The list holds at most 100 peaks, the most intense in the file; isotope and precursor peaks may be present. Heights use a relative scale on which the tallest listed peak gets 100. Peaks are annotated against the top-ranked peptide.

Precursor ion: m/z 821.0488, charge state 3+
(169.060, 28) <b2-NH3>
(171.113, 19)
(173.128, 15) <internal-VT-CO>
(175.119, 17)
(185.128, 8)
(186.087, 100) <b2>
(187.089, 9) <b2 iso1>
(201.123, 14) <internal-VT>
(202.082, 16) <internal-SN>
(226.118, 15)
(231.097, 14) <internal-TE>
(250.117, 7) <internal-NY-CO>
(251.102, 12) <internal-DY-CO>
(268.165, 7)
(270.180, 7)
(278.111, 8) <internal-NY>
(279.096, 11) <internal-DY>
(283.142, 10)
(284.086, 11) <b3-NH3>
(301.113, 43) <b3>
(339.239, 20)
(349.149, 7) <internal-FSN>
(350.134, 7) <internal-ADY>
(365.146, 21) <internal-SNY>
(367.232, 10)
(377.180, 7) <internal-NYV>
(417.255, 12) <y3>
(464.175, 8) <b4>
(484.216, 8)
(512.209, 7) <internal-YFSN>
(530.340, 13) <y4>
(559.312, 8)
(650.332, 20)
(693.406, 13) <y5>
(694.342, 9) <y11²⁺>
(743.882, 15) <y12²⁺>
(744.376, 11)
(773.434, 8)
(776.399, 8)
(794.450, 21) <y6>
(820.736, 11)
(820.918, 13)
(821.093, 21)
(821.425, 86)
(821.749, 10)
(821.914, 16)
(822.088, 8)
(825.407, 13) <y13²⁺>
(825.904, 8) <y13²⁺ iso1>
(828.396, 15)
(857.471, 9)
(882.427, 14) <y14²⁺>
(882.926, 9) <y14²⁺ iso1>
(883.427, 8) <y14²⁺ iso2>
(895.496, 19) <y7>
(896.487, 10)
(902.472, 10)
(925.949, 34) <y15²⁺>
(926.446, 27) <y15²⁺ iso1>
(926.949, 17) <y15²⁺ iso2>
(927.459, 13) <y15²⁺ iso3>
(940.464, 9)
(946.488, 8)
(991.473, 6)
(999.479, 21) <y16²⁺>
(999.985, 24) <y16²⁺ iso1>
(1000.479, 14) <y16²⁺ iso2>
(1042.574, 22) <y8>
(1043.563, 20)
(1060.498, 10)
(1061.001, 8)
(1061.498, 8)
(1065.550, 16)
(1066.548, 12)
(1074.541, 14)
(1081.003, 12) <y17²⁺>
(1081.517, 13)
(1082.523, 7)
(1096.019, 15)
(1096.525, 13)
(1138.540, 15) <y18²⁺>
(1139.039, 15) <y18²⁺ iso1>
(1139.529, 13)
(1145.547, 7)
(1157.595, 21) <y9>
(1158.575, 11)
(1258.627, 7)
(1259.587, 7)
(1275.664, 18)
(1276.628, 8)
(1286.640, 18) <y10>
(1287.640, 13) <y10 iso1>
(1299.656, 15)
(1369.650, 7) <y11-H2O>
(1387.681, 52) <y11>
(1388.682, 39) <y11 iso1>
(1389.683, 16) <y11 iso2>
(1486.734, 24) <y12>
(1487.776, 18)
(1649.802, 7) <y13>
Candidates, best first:
- NADYFSNYVTEDFTTYINRK, very high
PTMs: none; Elemental formula: C111H157N27O37; Cleavages seen: 16 of 19; From protein: OTU domain-containing protein 5 (OTUD5, Q96G74); Location: 254-273

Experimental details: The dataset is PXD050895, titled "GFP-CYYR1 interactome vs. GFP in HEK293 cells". The sample was prepared from Homo sapiens. Protein cleavage by trypsin. Measured on Q Exactive HF-X (HCD).